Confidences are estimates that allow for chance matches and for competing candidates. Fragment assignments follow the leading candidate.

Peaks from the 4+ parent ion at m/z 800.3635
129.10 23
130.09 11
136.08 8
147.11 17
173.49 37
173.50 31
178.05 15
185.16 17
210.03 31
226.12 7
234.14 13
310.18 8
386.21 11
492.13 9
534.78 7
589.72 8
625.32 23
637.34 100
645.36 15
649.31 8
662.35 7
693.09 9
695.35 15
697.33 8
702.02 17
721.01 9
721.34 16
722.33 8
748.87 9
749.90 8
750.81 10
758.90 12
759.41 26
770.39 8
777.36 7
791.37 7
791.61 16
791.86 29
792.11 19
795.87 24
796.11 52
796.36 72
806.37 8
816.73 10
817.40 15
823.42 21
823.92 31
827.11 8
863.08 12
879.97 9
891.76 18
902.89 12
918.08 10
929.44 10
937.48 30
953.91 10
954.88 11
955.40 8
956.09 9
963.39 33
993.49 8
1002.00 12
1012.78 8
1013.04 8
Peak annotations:
ion	m/z
y(1)-H2O	129.10
y(1)-NH3	130.09
y(1)	147.11
y(2)	234.14
b(11)-H2O 2+	589.72
y(16) 3+	625.32
y(11) 2+	637.34
y(6)	645.36
y(18) 3+	702.02
y(13)-H2O 2+	749.90
y(13) 2+	758.90
parent-H2O 4+	795.87
parent-NH3 4+	796.11
parent-NH3 4+ isotope	796.36
y(21) 3+	816.73
y(14) 2+	823.42
y(14) 2+ isotope	823.92
y(15) 2+	879.97
y(24) 3+	929.44
y(16) 2+	937.48
b(17)-NH3 2+	954.88
b(17) 2+	963.39
y(17)-NH3 2+	993.49
y(17) 2+	1002.00
Best match: (pyro)-QGEDNSHTQDTEDLEKDTREELPVNTSK
Estimated confidence: very likely
Modified residues: cyclisation to pyroglutamate on the N-terminus | Calculated mass: 3197.4233 Da | Precursor mass error: +0.5 ppm | Share of listed intensity explained: 52% | Backbone bonds with an ion: 12 of 27 | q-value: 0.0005 | Source protein: Protein LYRIC (Mtdh, Q80WJ7) | Position in protein: 449-476 | Observed mass: 3197.425 Da | Residues whose order the peaks leave open: Q1-D4, N5-H7, T8-D10, K16-D17, T18-L22, P23-T26

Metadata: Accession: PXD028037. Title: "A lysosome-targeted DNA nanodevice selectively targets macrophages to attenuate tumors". Organism: Mus musculus. Proteolysis was carried out with trypsin. The mass spectrometer used was Orbitrap Fusion Lumos, with HCD as the fragmentation method.